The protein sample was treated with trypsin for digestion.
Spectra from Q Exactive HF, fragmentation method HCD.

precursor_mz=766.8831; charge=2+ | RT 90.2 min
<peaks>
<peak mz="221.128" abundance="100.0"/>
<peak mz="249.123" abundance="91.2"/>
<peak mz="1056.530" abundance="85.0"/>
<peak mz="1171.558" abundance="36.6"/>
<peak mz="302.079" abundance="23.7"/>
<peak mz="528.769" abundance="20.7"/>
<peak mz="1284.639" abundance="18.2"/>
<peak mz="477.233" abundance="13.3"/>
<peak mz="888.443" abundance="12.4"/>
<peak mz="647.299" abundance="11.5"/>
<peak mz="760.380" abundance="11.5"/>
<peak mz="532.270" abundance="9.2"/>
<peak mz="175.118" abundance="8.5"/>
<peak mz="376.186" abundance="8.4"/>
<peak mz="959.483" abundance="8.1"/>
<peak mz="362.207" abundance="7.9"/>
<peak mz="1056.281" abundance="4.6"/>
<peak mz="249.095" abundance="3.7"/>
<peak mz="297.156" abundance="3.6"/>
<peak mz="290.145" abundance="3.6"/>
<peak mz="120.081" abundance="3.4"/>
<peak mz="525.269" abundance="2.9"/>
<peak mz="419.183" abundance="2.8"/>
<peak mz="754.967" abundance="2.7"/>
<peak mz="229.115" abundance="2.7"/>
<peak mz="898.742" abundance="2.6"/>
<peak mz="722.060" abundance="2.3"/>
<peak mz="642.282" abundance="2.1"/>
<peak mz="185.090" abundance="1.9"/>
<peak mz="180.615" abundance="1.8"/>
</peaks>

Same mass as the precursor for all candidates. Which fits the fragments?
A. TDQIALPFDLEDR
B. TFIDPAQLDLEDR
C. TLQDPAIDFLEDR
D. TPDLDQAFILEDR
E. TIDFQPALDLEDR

Answer: B, TFIDPAQLDLEDR.

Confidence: confident, 99%
Peak identities:
175.118	y1
290.145	y2
419.183	y3
532.270	y4
647.299	y5
760.380	y6
888.443	y7
959.483	y8
1056.530	y9
528.769	y9²⁺
1171.558	y10
1284.639	y11
249.123	b2
362.207	b3
477.233	b4
221.128	a2
297.156	internal PAQ
376.186	internal FID
525.269	internal PAQLD
120.081	immonium F